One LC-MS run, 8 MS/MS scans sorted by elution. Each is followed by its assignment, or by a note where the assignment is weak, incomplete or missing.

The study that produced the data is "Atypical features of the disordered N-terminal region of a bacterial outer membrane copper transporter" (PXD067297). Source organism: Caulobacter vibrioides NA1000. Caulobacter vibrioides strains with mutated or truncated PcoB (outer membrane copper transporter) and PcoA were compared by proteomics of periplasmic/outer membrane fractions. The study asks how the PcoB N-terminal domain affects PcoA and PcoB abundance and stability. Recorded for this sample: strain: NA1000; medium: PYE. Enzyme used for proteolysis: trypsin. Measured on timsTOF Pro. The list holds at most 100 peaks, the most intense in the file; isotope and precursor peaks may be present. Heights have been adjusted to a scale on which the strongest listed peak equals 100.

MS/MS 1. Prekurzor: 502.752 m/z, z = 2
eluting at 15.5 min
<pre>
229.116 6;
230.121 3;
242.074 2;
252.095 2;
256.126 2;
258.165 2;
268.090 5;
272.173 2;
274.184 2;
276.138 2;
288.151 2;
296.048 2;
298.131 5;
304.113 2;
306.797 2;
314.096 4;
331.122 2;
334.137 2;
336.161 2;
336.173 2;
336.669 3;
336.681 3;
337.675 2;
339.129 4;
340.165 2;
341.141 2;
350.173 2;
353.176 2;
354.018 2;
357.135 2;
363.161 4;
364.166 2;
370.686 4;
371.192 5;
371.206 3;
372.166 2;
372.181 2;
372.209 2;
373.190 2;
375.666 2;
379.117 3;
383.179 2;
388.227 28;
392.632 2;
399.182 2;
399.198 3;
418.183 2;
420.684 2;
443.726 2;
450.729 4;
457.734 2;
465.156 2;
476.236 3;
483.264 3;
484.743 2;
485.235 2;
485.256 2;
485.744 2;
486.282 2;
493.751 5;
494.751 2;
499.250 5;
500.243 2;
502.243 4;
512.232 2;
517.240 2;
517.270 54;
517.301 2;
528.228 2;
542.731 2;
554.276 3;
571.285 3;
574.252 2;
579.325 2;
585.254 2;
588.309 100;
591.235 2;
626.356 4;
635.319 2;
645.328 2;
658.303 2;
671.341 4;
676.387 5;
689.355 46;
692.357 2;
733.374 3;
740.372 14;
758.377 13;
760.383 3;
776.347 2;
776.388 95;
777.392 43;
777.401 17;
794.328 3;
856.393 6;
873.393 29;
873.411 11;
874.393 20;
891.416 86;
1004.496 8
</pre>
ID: LDSTAENVR
Confidence: 99%
Formula: C40H69N13O17; Taxon: Caulobacter vibrioides; Precursor neutral mass: 1003.489 Da
Fragment annotation: 229.116 = b2, 274.184 = y2, 288.151 = a3, 304.113 = internal-DST, 336.173 = y6-H2O++, 336.669 = y6-NH3++, 371.206 = y3-NH3, 388.227 = y3, 399.182 = b4-H2O, 493.751 = prec-H2O++, 499.250 = y4-H2O, 500.243 = y4-NH3, 517.270 = y4, 571.285 = y5-NH3, 588.309 = y5, 671.341 = y6-H2O, 689.355 = y6, 758.377 = y7-H2O, 776.388 = y7, 777.392 = y7 13C, 873.411 = y8-H2O, 891.416 = y8, 1004.496 = prec

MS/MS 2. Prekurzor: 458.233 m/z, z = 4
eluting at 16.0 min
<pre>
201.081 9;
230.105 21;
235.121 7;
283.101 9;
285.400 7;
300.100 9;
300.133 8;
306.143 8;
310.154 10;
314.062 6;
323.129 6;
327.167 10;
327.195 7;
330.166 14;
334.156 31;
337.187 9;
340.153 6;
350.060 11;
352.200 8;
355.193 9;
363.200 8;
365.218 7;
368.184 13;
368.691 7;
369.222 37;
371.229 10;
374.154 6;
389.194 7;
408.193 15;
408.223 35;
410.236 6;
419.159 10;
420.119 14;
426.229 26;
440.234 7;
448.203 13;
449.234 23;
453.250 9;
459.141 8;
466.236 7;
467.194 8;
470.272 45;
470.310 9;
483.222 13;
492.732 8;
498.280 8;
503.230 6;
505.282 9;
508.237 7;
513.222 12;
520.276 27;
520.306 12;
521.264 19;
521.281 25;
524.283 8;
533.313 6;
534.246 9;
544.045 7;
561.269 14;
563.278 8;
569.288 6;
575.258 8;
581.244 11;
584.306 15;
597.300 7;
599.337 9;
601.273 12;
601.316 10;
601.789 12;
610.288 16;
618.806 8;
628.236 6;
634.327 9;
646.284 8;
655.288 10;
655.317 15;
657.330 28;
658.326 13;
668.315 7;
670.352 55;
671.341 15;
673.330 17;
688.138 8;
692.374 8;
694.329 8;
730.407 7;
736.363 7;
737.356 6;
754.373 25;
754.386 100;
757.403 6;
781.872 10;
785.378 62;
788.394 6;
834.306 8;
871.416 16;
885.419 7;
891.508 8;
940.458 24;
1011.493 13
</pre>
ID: APVSAPAPQAADPHAHHR
Confidence: 99%
Formula: C79H120N28O23; Taxon: Caulobacter vibrioides; Precursor neutral mass: 1828.903 Da
Fragment annotation: 327.167 = internal-SAPA, 337.187 = b4-H2O, 355.193 = b4, 408.223 = b5-H2O, 426.229 = b5, 449.234 = y3, 483.222 = internal-HAHH, 505.282 = b6-H2O, 520.276 = y4, 561.269 = y10-H2O++, 610.288 = y11-NH3++, 618.806 = y11++, 657.330 = y5, 694.329 = y13-NH3++, 737.356 = y6-NH3, 754.386 = y6, 781.872 = y15++, 871.416 = y17-NH3++, 940.458 = y8, 1011.493 = y9

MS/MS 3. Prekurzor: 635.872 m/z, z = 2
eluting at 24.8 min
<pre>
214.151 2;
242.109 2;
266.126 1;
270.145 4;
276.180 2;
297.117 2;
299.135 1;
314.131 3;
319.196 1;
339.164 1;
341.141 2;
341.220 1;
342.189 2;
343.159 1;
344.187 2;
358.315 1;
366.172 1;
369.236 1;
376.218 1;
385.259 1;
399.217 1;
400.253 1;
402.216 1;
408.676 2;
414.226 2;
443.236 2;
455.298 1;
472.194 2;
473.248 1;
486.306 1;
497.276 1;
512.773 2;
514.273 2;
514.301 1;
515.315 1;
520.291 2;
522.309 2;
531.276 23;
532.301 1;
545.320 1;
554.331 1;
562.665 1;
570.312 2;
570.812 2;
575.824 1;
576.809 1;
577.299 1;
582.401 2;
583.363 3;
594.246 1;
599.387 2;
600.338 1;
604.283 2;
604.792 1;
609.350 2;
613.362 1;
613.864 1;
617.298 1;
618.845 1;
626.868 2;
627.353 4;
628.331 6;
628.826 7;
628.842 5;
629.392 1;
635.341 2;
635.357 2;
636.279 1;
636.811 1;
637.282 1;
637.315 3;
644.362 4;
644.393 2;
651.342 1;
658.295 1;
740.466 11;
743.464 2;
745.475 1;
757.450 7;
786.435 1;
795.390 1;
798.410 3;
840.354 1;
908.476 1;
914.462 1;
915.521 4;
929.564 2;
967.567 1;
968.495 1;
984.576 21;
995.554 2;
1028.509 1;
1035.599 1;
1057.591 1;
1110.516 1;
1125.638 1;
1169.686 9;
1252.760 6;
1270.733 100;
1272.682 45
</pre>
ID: TK[Carbamidomethyl]GGIIIPDTAK
Confidence: 75%
Precursor neutral mass: 1269.729 Da
Fragment annotation: 270.145 = b2-NH3, 319.196 = y3, 341.220 = internal-GGII, 344.187 = b3, 486.306 = a5, 497.276 = b5-NH3, 514.301 = b5, 531.276 = y5, 626.868 = prec-H2O++, 627.353 = prec-NH3++, 644.362 = y6, 740.466 = b7, 757.450 = y7, 984.576 = y10, 1035.599 = b10-H2O, 1169.686 = y11, 1270.733 = prec

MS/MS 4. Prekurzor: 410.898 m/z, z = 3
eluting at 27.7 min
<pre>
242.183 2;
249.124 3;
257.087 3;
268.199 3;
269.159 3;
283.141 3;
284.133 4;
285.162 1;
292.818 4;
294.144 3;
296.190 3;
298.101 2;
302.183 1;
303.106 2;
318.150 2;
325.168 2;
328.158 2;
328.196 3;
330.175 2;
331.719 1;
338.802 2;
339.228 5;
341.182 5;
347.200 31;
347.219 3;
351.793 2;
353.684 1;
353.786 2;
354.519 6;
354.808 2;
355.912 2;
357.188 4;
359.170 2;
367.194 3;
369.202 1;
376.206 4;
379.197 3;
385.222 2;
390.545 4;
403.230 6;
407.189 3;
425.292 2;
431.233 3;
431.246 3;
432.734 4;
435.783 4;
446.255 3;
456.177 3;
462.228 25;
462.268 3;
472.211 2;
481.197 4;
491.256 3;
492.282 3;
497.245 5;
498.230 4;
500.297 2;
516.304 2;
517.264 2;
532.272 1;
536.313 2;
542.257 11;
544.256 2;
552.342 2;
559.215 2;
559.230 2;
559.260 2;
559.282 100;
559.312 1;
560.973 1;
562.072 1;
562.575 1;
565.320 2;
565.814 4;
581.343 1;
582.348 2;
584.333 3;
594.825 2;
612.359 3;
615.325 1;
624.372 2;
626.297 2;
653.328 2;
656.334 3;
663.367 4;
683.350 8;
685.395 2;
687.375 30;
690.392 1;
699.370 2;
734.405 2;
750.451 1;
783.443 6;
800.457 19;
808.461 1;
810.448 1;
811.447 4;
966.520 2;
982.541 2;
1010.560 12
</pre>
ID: TFS[Dehydrated]IIKPDATR
Confidence: 85%
Formula: C56H91N15O16; Taxon: Caulobacter vibrioides; Precursor neutral mass: 1229.672 Da
Fragment annotation: 249.124 = b2, 318.150 = b3, 328.196 = b6-NH3++, 330.175 = y3-NH3, 341.182 = internal-KPD, 347.200 = y3, 403.230 = a4, 431.233 = b4, 462.228 = y4, 542.257 = y5-NH3, 559.282 = y5, 565.320 = y10++, 687.375 = y6, 783.443 = y7-NH3, 800.457 = y7

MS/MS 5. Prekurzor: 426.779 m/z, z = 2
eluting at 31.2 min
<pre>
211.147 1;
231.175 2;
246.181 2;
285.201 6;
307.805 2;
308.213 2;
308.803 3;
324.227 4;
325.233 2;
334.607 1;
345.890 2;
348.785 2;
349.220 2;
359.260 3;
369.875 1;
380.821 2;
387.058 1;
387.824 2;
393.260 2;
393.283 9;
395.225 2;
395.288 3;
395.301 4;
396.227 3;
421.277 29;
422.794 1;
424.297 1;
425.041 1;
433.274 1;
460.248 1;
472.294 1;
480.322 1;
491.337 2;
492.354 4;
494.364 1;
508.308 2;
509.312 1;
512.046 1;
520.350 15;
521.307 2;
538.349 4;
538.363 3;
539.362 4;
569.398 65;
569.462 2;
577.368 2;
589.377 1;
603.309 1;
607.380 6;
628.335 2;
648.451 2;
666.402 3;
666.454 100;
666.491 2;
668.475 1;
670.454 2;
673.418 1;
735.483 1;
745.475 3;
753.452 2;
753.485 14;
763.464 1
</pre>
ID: VSPPLLVK
Confidence: 98%
Formula: C41H73N9O10; Taxon: Caulobacter vibrioides; Precursor neutral mass: 851.543 Da
Fragment annotation: 246.181 = y2, 285.201 = y5++, 324.227 = internal-PLL, 359.260 = y3, 395.225 = internal-SPPL, 421.277 = internal-PPLL, 520.350 = internal-PPLLV, 569.398 = y5, 589.377 = b6-H2O, 607.380 = b6, 666.454 = y6, 735.483 = y7-H2O, 753.485 = y7

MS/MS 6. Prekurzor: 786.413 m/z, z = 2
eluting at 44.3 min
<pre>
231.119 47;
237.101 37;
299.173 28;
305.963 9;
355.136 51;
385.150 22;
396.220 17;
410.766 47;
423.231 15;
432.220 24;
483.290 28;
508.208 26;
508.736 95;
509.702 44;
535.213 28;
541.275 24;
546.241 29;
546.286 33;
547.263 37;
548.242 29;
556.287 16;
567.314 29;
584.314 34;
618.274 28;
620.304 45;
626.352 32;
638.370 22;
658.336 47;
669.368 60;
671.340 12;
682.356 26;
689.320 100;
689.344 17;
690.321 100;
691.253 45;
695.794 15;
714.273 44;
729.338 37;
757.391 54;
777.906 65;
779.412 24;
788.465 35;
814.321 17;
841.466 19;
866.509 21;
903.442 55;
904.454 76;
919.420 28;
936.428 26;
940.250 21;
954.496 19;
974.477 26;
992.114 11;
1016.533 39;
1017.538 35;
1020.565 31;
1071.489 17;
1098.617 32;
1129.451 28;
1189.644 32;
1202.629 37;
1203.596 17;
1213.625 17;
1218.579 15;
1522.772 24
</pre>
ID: IANAWLTLAADQER
Confidence: 99%
Formula: C69H110N20O22; Taxon: Caulobacter vibrioides; Precursor neutral mass: 1570.811 Da
Fragment annotation: 299.173 = b3, 432.220 = y3, 556.287 = b5, 618.274 = y5, 669.368 = b6, 689.320 = y6, 777.906 = prec-NH3++, 903.442 = y8, 1016.533 = y9, 1017.538 = y9 13C, 1202.629 = y10

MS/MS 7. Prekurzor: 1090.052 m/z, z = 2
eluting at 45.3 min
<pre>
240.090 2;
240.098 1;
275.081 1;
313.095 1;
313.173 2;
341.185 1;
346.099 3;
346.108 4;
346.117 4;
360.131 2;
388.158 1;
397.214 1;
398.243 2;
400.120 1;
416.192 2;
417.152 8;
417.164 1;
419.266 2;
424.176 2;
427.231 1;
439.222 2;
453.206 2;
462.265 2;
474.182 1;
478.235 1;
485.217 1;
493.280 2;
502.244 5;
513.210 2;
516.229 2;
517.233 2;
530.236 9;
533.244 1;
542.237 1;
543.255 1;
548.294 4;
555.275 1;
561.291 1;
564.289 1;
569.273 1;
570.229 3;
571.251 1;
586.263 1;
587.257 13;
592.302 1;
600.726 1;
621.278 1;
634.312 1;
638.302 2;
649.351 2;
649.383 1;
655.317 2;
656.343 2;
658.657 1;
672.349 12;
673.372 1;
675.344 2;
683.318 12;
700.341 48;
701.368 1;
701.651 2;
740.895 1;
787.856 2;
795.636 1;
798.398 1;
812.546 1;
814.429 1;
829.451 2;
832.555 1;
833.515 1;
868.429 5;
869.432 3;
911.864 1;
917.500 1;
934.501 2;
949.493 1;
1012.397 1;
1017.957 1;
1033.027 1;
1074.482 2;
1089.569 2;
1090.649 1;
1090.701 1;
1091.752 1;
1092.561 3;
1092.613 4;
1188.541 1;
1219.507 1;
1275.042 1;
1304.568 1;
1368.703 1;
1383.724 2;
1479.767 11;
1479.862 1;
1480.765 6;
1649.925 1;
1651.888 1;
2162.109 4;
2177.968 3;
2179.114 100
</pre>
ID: unknown
Precursor neutral mass: 2178.089 Da

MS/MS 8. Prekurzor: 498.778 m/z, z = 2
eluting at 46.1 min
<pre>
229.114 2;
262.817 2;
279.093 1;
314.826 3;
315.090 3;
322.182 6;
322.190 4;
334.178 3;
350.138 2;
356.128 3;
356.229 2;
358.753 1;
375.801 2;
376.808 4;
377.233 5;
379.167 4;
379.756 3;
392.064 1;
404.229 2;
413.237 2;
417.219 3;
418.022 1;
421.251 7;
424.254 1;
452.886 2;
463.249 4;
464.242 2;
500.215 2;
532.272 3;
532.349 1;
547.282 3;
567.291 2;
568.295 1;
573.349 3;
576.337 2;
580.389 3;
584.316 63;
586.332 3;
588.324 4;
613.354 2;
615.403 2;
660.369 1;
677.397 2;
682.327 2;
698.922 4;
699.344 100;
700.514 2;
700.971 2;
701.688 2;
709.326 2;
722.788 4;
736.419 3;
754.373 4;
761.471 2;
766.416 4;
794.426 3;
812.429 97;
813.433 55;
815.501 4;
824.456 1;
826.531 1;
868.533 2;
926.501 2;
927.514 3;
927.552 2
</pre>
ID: ALIDYVFR
Confidence: 99%
Formula: C48H73N11O12; Taxon: Caulobacter vibrioides; Precursor neutral mass: 995.541 Da
Fragment annotation: 322.190 = y2, 404.229 = y3-NH3, 413.237 = b4, 421.251 = y3, 567.291 = y4-NH3, 584.316 = y4, 699.344 = y5, 794.426 = y6-H2O, 812.429 = y6, 813.433 = y6 13C